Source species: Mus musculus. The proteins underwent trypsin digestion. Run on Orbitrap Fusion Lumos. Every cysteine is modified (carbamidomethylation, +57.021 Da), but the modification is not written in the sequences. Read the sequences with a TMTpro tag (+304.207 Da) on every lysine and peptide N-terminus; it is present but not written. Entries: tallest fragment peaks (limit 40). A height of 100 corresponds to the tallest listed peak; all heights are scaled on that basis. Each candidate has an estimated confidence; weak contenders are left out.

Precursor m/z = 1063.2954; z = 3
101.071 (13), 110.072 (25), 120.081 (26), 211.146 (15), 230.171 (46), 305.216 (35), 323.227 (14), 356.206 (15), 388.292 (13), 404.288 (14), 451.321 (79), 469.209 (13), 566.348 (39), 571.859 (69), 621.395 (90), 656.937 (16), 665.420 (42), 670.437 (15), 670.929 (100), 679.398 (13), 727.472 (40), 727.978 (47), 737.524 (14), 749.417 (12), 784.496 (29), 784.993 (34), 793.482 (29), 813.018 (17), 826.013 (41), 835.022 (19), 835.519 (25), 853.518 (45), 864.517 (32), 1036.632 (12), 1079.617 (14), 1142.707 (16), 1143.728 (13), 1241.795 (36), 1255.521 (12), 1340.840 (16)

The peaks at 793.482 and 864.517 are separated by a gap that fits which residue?
Peak-to-peak difference 71.035; matches alanine (A), residue mass 71.037.

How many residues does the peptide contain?
The peptide has 20 residues.

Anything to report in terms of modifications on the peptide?
No, nothing to report.

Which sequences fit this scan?
- KYLEVVLNTLQQASQAQVDK, firm, 99%

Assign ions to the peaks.
101.071 = Q immonium | 305.216 = cleaved tag | 451.321 = y1+ | 566.348 = y2+ | 571.859 = b4++ | 621.395 = b5++ | 665.420 = y3+ | 670.929 = b6++ | 727.472 = b7++ | 727.978 = b7++ M+1 | 737.524 = b1+ | 784.496 = b8++ | 784.993 = b8++ M+1 | 793.482 = y4+ | 826.013 = b9-H2O++ | 835.022 = b9++ | 835.519 = b9++ M+1 | 864.517 = y5+ | 1079.617 = y7+ | 1142.707 = b4+ | 1241.795 = b5+ | 1340.840 = b6+

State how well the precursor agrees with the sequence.
Theory gives m/z 1063.2884; the error is then +6.6 ppm.

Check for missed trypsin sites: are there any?
Yes, 1: after K1.

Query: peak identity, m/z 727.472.
The identity of the m/z 727.472 peak is b7++: the first 7 residues (KYLEVVL), charge 2+.